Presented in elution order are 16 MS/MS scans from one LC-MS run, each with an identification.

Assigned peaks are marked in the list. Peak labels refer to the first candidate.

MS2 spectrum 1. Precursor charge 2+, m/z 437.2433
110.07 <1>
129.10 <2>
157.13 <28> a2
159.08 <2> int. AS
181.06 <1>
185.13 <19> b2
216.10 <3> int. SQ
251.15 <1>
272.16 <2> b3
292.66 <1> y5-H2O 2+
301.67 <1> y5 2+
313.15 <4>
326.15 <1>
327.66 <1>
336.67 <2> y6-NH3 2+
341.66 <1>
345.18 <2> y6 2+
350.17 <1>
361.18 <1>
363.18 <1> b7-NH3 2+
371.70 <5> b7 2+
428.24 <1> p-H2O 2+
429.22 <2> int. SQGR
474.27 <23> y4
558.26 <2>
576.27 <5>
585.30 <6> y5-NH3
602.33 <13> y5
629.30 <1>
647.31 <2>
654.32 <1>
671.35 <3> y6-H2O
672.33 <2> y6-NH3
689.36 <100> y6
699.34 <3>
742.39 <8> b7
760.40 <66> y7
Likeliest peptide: IASQGREL
Probability: 0.99
Elemental formula: C36H64N12O13 | Neutral mass: 872.472 Da | Order taken from the database: G5-E7

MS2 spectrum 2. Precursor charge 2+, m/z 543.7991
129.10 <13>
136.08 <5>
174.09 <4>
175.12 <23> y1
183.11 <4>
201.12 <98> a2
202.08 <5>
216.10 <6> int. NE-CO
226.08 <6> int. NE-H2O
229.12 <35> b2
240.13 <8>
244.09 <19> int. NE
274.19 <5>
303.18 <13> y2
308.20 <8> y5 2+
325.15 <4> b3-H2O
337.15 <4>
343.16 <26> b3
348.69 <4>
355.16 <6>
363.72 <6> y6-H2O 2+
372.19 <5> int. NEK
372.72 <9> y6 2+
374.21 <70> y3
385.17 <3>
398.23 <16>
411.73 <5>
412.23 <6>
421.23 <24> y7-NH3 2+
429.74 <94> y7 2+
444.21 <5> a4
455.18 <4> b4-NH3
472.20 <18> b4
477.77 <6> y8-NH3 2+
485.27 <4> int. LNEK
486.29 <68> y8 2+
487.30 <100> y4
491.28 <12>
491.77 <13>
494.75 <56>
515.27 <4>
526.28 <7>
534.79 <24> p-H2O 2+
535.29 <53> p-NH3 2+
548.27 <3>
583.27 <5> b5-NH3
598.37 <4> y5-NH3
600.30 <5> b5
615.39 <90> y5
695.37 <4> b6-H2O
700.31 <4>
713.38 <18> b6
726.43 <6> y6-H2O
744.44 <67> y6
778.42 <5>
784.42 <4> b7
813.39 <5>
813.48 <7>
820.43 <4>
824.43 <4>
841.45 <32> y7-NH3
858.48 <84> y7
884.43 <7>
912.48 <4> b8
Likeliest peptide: DLNEKIAQR
Probability: 0.99
Elemental formula: C45H79N15O16 | Neutral mass: 1085.584 Da | Order taken from the database: none

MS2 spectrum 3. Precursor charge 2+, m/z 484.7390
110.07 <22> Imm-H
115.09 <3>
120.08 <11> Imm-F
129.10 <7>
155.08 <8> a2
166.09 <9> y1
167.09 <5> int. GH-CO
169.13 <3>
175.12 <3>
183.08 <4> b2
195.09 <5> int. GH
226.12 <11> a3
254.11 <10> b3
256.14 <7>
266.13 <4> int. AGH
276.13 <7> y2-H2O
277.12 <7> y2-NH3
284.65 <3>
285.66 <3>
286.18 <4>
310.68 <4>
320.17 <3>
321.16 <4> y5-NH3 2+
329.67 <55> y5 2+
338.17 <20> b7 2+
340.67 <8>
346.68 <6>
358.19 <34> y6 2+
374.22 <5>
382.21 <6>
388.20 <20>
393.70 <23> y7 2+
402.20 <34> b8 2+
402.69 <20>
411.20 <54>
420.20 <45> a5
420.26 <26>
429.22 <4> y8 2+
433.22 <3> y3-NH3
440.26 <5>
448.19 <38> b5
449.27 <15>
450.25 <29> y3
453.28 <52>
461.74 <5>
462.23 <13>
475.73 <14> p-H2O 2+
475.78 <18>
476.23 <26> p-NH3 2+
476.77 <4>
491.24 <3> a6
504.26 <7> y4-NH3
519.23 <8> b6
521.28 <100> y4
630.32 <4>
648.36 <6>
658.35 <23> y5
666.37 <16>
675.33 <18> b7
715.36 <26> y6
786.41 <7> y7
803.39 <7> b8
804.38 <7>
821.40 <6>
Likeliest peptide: (-17.03)-QAAGHARQF
Probability: 0.99
Elemental formula: C42H61N15O12 | Neutral mass: 967.463 Da | Order taken from the database: none

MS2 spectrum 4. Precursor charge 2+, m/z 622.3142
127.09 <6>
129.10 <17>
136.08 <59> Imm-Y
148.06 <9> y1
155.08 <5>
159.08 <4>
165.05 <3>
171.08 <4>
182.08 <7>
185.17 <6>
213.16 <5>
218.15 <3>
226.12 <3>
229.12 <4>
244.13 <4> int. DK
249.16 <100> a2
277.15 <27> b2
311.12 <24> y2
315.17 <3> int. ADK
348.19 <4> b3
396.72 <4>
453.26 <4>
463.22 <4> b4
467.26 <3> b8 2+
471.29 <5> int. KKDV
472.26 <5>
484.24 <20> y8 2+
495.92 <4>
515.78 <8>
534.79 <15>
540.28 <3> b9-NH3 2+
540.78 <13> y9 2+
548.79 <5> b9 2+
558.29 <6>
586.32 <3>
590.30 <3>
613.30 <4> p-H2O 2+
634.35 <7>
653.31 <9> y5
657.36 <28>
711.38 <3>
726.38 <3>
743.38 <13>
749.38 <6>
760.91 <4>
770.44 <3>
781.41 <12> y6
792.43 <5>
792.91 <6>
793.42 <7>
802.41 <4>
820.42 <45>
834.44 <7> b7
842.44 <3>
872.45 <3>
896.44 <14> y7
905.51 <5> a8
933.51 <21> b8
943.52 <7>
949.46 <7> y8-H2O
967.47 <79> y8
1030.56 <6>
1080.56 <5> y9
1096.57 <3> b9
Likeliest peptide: YIADKKDVYE
Probability: 0.99
Elemental formula: C57H86N12O19 | Neutral mass: 1242.614 Da | Order taken from the database: K6-D7

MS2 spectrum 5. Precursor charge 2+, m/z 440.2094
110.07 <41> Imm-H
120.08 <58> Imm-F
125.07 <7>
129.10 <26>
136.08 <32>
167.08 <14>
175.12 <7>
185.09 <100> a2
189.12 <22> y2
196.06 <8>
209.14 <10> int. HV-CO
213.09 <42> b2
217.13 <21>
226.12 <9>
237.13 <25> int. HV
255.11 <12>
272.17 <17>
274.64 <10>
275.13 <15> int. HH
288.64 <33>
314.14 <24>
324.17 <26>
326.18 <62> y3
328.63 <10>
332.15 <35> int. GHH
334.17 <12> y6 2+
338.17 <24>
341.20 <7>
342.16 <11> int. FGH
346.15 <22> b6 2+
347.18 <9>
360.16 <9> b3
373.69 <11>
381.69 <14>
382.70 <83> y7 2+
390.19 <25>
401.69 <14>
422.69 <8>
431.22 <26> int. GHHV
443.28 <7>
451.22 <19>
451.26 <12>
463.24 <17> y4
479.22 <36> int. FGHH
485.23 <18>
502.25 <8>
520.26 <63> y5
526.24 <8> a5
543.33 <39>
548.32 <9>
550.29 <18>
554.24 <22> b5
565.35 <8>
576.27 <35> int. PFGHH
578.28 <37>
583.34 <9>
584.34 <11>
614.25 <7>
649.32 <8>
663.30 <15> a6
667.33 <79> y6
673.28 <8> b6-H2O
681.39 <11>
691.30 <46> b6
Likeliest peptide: DPFGHHVA
Probability: 0.99
Elemental formula: C40H54N12O11 | Neutral mass: 878.404 Da | Order taken from the database: V7-A8

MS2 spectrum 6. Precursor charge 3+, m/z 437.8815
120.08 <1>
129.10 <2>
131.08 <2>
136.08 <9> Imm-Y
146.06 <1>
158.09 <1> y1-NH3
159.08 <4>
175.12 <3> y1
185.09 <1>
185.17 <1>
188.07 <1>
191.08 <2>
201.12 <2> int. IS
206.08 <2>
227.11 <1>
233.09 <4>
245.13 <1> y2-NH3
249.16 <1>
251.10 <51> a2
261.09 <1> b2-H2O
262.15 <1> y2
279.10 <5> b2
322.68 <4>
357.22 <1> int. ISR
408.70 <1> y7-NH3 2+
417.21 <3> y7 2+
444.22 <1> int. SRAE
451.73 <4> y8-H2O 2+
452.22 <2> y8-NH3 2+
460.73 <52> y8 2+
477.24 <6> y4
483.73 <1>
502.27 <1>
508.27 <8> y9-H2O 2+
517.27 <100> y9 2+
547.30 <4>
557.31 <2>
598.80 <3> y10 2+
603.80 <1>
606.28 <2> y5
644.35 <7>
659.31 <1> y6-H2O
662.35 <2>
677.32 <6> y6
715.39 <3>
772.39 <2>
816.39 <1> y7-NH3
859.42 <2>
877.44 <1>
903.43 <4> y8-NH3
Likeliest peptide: DYISRAESQSR
Probability: 0.99
Elemental formula: C53H86N18O21 | Neutral mass: 1310.623 Da | Order taken from the database: S8-Q9

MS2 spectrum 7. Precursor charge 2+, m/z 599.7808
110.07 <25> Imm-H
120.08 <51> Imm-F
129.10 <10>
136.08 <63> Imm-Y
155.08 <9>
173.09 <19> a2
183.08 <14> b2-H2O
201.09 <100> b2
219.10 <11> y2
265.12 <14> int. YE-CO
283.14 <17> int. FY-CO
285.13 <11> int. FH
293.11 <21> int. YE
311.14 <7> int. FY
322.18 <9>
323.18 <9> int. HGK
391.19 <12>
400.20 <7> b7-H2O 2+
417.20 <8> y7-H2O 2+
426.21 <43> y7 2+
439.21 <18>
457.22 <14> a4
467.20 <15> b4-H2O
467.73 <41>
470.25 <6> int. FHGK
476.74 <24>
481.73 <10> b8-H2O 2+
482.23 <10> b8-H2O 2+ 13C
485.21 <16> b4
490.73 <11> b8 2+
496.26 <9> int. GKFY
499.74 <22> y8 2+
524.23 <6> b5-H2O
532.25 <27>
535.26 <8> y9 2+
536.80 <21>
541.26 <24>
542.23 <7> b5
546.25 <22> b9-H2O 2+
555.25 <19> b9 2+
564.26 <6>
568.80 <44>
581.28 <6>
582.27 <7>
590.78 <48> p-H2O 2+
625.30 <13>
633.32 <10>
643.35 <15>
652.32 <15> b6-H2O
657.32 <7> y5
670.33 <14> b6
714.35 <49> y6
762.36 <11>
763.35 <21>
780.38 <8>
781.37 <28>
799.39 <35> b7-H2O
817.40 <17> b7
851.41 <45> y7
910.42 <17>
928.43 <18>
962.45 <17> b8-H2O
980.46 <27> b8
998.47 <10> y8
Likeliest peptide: EAFHGKFYEA
Probability: 0.99
Elemental formula: C57H75N13O16 | Neutral mass: 1197.547 Da | Order taken from the database: none

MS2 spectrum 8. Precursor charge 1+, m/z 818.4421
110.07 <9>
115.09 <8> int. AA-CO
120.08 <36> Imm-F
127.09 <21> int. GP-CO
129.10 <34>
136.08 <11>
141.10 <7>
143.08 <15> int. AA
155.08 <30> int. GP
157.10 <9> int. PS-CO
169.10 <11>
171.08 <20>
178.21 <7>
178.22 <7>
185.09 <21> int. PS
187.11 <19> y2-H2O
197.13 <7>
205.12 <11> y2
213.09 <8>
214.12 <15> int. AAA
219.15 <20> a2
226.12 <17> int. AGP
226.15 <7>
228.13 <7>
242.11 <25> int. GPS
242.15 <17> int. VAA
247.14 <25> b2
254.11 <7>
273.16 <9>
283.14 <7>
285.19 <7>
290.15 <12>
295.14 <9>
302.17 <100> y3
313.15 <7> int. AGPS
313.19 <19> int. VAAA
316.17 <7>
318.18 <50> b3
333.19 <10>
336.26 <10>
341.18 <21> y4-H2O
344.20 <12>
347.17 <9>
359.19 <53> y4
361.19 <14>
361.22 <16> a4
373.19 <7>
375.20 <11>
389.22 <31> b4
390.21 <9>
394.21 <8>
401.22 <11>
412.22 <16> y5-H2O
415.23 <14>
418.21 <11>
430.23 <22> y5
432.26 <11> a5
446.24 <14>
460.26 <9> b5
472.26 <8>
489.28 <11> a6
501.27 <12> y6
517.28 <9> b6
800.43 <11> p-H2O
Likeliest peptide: FVAAAGPSV
Probability: 0.99
Elemental formula: C38H59N9O11 | Neutral mass: 817.435 Da | Order taken from the database: F1-V2, S8-V9

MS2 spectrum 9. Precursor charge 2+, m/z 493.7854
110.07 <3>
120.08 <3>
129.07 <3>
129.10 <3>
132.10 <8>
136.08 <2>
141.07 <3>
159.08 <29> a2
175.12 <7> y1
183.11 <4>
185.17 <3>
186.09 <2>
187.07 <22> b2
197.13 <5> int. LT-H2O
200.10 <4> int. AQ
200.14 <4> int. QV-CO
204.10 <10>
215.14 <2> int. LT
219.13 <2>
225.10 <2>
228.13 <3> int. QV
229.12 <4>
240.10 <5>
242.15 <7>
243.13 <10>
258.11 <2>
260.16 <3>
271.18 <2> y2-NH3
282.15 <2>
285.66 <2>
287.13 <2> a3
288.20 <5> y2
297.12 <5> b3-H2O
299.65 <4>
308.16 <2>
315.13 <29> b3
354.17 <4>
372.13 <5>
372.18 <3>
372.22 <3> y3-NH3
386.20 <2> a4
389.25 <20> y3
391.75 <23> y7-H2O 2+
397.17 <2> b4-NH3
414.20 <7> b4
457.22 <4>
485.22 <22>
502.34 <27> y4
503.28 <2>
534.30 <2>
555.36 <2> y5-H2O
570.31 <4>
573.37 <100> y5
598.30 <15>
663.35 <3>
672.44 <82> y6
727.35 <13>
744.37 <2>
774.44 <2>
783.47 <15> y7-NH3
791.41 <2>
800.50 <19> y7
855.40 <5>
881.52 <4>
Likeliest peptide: DAQVALTLR
Probability: 0.99
Elemental formula: C42H75N13O14 | Neutral mass: 985.556 Da | Order taken from the database: D1-A2

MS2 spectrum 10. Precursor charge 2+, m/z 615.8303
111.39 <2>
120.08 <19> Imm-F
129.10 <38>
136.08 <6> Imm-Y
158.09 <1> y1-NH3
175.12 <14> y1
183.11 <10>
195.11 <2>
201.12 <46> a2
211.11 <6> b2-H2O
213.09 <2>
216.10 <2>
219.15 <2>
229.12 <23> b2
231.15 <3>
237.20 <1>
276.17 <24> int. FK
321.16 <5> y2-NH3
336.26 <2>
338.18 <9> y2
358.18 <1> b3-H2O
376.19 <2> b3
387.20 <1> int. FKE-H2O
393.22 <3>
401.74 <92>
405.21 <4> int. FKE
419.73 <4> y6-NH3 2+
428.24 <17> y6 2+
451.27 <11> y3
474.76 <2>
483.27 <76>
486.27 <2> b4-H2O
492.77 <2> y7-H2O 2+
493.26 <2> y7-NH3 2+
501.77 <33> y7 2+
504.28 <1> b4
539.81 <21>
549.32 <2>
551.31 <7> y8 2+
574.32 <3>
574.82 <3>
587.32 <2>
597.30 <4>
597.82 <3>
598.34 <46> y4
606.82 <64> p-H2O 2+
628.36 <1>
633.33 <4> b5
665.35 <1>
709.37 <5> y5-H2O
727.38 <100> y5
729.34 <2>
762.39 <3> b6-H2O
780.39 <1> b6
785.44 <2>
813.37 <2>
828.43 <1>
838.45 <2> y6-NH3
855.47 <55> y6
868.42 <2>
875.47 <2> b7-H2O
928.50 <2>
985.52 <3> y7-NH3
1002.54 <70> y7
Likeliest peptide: EVFKEFIYR
Probability: 0.99
Elemental formula: C60H87N13O15 | Neutral mass: 1229.646 Da | Order taken from the database: none

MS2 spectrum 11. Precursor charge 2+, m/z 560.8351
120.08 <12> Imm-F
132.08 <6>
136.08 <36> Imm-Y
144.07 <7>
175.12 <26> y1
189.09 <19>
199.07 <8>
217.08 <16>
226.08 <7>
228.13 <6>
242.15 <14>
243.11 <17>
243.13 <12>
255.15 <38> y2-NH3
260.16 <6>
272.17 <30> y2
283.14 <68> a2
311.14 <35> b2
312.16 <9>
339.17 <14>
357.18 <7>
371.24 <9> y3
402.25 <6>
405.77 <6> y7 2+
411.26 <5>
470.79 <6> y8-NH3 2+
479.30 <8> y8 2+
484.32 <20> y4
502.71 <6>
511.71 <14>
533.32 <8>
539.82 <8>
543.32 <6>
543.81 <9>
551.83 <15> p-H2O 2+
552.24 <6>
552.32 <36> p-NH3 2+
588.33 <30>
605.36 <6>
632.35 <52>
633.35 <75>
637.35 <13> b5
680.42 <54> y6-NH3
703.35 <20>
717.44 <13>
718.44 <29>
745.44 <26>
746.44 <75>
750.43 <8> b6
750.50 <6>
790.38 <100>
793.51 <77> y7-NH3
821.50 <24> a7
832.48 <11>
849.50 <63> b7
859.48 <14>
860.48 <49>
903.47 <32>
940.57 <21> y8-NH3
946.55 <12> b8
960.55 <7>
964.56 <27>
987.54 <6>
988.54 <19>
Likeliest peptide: YFLGRLVPR
Probability: 0.99
Elemental formula: C54H85N15O11 | Neutral mass: 1119.656 Da | Order taken from the database: L3-R5

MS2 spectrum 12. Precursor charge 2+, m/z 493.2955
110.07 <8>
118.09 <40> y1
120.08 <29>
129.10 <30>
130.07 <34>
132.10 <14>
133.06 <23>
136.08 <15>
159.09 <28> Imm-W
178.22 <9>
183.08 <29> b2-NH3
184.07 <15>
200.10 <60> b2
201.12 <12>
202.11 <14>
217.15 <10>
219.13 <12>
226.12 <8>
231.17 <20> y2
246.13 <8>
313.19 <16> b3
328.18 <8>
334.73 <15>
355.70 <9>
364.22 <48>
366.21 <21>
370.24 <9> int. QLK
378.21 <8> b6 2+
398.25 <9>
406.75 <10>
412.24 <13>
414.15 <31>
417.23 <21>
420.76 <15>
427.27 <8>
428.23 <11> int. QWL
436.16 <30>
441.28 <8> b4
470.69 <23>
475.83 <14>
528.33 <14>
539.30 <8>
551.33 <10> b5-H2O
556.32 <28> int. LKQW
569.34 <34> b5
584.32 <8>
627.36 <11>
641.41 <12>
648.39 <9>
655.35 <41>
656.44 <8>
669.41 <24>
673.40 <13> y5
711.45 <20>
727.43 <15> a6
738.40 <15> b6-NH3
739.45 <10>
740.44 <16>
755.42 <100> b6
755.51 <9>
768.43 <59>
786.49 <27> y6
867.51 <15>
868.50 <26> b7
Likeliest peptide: AQLKQWLV
Probability: 0.99
Elemental formula: C47H76N12O11 | Neutral mass: 984.576 Da | Order taken from the database: A1-Q2

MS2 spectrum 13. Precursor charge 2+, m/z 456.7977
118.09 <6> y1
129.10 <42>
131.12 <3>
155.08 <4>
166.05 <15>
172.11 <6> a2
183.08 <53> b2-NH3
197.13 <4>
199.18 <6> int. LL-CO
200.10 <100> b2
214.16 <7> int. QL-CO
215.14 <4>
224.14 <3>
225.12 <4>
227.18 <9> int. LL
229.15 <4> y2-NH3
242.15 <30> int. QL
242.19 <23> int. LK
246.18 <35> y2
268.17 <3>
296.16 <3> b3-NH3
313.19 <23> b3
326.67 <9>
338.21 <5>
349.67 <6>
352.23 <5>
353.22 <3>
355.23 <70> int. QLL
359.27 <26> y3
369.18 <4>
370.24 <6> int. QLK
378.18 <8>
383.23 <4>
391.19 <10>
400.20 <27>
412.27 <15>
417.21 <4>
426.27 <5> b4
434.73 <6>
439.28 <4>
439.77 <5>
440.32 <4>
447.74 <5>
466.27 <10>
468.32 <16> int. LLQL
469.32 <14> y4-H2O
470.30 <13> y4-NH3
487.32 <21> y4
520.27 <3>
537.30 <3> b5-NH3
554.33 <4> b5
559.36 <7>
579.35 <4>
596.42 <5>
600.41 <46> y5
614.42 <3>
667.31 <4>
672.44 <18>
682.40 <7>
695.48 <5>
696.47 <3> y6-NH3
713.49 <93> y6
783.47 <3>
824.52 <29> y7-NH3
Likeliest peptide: AQLLQLKV
Probability: 0.99
Elemental formula: C42H77N11O11 | Neutral mass: 911.581 Da | Order taken from the database: A1-Q2

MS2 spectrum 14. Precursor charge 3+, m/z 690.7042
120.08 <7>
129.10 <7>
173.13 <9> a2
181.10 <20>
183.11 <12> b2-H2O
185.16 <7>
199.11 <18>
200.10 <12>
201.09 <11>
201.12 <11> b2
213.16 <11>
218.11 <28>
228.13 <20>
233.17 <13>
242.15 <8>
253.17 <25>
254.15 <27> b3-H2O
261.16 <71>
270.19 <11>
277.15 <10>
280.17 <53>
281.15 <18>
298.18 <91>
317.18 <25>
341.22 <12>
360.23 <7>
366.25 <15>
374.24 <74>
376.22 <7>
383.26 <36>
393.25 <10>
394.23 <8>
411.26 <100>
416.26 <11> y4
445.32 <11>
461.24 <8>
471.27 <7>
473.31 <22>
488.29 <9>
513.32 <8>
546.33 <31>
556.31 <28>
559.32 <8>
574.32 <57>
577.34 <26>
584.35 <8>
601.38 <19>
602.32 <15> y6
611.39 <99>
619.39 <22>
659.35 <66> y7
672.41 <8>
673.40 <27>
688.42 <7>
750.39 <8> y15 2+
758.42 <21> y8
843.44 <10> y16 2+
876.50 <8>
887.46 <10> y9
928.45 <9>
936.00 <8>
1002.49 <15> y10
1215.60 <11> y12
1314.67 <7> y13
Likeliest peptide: VTALWGKVNVDEVGGEALGR
Probability: 0.99
Elemental formula: C91H148N26O29 | Neutral mass: 2069.091 Da | Order taken from the database: V1-T2, A3-L4, G6-K7, N9-V10, G15-E16, A17-R20

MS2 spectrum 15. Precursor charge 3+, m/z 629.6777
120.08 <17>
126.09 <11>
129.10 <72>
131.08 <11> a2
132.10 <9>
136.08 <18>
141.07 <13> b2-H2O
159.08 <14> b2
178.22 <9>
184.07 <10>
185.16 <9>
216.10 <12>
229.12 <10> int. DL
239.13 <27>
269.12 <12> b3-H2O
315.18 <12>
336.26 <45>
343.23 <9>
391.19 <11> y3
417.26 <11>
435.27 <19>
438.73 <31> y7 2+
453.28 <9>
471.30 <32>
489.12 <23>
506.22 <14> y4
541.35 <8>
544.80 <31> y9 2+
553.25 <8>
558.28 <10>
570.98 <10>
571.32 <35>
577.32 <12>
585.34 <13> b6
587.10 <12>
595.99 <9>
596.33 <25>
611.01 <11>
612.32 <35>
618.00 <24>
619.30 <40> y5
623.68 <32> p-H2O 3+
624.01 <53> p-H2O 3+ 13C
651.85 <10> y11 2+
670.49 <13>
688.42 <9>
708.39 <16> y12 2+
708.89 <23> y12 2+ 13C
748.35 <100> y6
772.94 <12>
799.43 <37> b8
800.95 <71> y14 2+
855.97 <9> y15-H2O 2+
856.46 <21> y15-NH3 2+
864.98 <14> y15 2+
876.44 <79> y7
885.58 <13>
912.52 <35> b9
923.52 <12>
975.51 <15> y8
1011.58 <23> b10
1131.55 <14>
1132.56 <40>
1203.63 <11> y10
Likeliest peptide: GTQGKIVDLVKELDRDT
Probability: 0.99
Elemental formula: C80H139N23O29 | Neutral mass: 1886.011 Da | Order taken from the database: G1-T2, G4-K5, R15-T17

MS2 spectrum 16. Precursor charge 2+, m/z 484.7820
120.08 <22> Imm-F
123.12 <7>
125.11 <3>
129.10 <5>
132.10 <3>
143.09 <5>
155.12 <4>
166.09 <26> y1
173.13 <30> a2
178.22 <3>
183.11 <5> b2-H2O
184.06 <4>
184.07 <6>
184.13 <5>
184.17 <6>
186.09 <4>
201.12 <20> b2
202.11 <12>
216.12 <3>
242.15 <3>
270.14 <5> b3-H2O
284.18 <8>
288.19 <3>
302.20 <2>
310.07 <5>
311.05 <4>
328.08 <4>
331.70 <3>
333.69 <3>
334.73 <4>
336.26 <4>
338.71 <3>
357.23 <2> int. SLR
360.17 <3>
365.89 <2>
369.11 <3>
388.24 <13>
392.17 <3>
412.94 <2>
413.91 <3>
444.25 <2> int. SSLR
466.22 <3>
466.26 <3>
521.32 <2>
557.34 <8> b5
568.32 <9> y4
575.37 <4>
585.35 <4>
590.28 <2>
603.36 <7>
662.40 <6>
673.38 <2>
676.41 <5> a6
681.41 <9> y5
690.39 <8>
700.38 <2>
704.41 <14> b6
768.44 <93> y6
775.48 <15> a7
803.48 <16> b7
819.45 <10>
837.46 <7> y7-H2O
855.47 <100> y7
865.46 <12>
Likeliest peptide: LSSLRFVF
Probability: 0.99
Elemental formula: C47H73N11O11 | Neutral mass: 967.549 Da | Order taken from the database: none

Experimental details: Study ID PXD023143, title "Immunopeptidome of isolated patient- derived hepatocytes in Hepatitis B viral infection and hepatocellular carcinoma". Sampled organism(s): Homo sapiens. Sample conditions: extract: HLA-I bound peptides (immunoprecipitation). There was no protease digestion in this experiment. Note that the data were acquired on Orbitrap Fusion Lumos with HCD fragmentation.